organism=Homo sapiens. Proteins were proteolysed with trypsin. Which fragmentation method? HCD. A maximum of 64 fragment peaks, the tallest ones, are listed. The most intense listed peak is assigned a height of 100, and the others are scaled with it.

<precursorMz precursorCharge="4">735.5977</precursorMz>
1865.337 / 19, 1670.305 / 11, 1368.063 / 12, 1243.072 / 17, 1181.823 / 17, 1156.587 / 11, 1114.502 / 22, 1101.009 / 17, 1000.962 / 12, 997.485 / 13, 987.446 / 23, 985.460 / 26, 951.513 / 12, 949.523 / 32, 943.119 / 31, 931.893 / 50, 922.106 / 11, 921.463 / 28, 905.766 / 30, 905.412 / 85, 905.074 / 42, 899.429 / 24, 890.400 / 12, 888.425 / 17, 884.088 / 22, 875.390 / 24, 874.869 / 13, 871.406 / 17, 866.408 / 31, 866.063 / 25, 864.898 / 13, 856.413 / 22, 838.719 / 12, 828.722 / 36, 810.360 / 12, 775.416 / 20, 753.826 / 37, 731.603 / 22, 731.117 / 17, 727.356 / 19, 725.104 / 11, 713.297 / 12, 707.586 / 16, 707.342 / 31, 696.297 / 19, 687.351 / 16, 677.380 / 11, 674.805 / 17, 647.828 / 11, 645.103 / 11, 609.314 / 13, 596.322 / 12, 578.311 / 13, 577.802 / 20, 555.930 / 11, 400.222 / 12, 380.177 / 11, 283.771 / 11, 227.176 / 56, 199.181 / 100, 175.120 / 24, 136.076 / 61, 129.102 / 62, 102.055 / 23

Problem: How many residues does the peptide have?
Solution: A total of 23 residues.

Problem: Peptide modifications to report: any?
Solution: Yes. To report: oxidation on M22.

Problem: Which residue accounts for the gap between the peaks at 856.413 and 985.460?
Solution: Difference 129.047, in line with glutamate (E) (residue mass 129.043).

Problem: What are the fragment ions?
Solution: 102.055 [immonium E] | 136.076 [immonium Y] | 175.120 [y1] | 199.181 [a2] | 227.176 [b2] | 578.311 [y4] | 596.322 [b10++] | 609.314 [b15+++] | 677.380 [y5-CH4SO] | 696.297 [y10++] | 731.117 [precursor-H2O++++] | 753.826 [y11++] | 810.360 [y12++] | 828.722 [y19+++] | 856.413 [y6] | 871.406 [y20+++] | 874.869 [y13++] | 905.074 [y21+++] | 905.412 [y21+++ 13C] | 931.893 [y14++] | 949.523 [b8] | 985.460 [y7] | 987.446 [y15-NH3++] | 1101.009 [y17-NH3++] | 1114.502 [y8]

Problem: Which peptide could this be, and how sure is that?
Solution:
  LLTQHENIKNEIDNYEEDYQKM[+15.9949]R	secure

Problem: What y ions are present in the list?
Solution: y1, y4, y6, y7, y8, y10, y11, y12, y13, y14, y19, y20 and y21.

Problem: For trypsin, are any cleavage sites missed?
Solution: The enzyme failed to cut after K9 and K21, giving a count of 2.

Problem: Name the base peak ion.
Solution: At m/z 199.181: a2, corresponding to the first 2 residues (LL), charge 1+, minus CO.

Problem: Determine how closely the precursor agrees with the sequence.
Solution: We calculate m/z 735.6015, so the error is -5.1 ppm.